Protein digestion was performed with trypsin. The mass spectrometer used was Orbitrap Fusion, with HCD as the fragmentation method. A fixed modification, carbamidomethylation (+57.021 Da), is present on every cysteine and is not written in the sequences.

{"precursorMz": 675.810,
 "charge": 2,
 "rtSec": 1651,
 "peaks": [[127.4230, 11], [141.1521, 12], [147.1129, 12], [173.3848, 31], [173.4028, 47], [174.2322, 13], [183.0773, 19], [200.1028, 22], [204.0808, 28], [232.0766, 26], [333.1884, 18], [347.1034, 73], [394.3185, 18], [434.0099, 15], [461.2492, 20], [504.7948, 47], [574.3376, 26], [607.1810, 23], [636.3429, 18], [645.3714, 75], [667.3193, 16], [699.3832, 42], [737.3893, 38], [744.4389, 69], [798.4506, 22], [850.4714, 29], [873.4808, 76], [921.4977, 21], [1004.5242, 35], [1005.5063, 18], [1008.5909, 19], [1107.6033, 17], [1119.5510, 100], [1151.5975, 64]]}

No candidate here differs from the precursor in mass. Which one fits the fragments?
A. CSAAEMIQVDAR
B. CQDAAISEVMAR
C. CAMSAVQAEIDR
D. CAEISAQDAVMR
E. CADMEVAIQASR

Option E. b and y ions matched to peaks: 0 for A, 0 for B, 2 for C, 2 for D and 10 for E.

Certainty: very high
Explained peaks: {"200.1028": "int QA", "204.0808": "a_2", "232.0766": "b_2", "333.1884": "y_3", "347.1034": "b_3", "461.2492": "y_4", "574.3376": "y_5", "645.3714": "y_6", "744.4389": "y_7", "873.4808": "y_8", "1004.5242": "y_9", "1119.5510": "y_10"}